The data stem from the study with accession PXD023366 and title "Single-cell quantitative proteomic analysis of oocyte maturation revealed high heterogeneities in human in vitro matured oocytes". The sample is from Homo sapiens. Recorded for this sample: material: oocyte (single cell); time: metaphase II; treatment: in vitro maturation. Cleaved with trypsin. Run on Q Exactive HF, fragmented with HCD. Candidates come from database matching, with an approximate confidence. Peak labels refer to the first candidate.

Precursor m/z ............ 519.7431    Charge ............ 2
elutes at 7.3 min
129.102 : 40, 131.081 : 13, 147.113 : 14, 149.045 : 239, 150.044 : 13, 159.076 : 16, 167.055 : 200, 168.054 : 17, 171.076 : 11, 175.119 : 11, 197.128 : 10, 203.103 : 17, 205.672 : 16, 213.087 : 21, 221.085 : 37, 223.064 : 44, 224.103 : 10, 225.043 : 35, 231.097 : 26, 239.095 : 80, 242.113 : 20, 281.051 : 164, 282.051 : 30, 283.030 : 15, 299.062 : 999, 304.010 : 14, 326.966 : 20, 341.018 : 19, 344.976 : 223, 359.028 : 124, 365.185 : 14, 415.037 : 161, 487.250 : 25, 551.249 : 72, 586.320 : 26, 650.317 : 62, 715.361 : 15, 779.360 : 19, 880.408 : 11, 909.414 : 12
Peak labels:
mz,ion
147.113,y1+ +K
365.185,y3+ +M[+15.9949]A
551.249,y5+ +GE
650.317,y6+ +V
779.360,y7+ +E
880.408,y8+ +T
159.076,b2+ +AS
129.102,y1-H2O+
487.250,y5-CH4SO+
586.320,y6-CH4SO+
715.361,y7-CH4SO+
242.113,b3-H2O+
131.081,a2+
Top hit: ASTEVGEM[+15.9949]AK
Probability correct: 90%
PTMs: oxidation on M8
Elemental formula: C41H71N11O18S
Calculated mass: 1037.4699 Da
Mass error: +1.7 ppm
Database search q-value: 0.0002
Protein match: Adenylate kinase 4, mitochondrial (AK4, P27144)
Location: 46-55
Taxon: Homo sapiens
Neutral mass: 1037.472 Da
Residues whose order the peaks leave open: A1-S2, G6-E7, M8-A9